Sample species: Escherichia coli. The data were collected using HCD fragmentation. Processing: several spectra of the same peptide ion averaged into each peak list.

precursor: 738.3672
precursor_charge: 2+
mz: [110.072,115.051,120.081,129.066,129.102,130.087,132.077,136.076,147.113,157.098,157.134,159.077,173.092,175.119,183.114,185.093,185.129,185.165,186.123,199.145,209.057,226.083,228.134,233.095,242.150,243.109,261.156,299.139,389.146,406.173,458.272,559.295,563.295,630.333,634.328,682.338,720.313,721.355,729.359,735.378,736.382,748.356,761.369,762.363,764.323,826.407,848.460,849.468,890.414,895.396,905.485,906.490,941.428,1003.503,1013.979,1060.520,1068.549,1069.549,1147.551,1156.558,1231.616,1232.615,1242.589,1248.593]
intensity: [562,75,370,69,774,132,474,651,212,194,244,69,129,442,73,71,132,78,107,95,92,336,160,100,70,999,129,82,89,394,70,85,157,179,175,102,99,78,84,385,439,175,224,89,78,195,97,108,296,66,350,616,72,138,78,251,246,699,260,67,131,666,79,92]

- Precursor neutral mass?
  Neutral mass: 1474.720 Da; formula: (m/z − 1.00728) × 2.

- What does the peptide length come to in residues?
  Residues: 15.

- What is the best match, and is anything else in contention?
  GVATSGLEMAQNAAR (99%)

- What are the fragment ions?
  y_1 = 175.119 | y_5 = 559.295 | y_6 = 630.333 | y_7 = 761.369 | y_8 = 890.414 | y_9 = 1003.503 | y_10 = 1060.520 | y_11 = 1147.551 | y_12 = 1248.593 | b_2 = 157.098 | b_3 = 228.134 | a_2 = 129.102 | p-H2O++ = 729.359 | y_7 13C = 762.363

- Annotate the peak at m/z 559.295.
  m/z 559.295, ion y_5, the last 5 residues (QNAAR), charge 1+.